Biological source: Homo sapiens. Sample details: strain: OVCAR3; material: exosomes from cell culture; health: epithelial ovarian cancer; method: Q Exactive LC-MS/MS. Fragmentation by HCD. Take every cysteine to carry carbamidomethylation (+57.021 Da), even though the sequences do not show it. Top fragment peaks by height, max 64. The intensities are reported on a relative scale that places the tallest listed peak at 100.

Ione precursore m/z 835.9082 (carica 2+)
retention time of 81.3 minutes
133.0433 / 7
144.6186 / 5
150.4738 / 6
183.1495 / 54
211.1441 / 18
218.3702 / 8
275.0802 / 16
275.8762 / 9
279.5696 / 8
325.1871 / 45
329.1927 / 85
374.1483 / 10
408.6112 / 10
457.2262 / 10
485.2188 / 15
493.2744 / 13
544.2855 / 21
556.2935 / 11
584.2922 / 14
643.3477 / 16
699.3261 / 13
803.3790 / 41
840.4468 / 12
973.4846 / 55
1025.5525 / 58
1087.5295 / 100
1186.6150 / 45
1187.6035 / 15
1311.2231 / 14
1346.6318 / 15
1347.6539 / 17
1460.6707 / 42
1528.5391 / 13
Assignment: PINCVNGLCVNTPGR
Confidence: firm
PTMs: only the fixed ones
Chemical formula: C68H115N23O22S2
Cleavages seen: 9 of 14
Protein: Fibrillin-2 (FBN2, P35556)
Residues: 1539-1553
Organism: Homo sapiens
Order not fixed by the main ion series: P1-I2, G7-L8, N11-T12, P13-R15
Peak assignments:
133.0433: imm. C(cam)
183.1495: a2
211.1441: b2
275.0802: NC internal
325.1871: b3
329.1927: y3
374.1483: NCV internal
457.2262: a4
485.2188: b4
544.2855: y5
556.2935: a5
584.2922: b5
643.3477: y6
803.3790: y7
973.4846: y9
1087.5295: y10
1186.6150: y11
1346.6318: y12
1460.6707: y13